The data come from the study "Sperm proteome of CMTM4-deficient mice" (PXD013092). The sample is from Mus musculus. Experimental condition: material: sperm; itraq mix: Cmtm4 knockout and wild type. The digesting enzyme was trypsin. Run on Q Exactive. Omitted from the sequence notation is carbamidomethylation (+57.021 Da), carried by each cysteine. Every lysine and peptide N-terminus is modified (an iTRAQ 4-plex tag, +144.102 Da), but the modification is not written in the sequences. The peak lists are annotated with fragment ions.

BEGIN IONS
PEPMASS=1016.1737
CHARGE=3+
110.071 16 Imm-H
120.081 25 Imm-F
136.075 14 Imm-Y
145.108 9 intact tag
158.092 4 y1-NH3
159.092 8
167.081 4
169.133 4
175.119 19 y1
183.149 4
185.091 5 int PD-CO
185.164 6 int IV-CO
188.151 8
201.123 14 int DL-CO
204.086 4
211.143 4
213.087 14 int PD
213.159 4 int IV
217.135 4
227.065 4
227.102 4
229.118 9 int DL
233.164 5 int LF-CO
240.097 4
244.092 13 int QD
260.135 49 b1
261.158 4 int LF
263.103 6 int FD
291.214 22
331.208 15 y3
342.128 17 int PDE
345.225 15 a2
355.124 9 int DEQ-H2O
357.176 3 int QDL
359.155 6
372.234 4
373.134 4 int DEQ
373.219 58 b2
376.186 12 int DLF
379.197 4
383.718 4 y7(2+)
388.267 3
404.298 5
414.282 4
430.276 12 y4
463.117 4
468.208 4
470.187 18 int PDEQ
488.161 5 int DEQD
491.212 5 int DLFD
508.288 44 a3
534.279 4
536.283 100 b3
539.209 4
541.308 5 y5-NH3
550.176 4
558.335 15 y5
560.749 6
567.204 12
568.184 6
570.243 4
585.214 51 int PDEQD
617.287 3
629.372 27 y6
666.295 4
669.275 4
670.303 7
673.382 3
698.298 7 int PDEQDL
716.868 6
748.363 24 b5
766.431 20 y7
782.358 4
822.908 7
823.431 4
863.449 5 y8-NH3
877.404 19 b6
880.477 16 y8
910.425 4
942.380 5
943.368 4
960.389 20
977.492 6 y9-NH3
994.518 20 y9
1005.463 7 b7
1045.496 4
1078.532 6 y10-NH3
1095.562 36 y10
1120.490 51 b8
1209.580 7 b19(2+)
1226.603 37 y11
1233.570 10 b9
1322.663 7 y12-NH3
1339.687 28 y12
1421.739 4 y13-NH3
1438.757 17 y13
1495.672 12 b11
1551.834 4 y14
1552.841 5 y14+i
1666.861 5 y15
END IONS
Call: DLYPDEQDLFDIVLMTNNHAQVGVR [secure, 99%]
Modified residues: only the fixed ones
Formula: C131[13C]3H208N35[15N]O43S
Calculated monoisotopic mass: 3045.4988 Da
Share of listed intensity explained: 81%
Bond coverage: 22 of 24
Source protein: Cytosolic 5'-nucleotidase 1B (Nt5c1b, Q91YE9)
Taxon: Mus musculus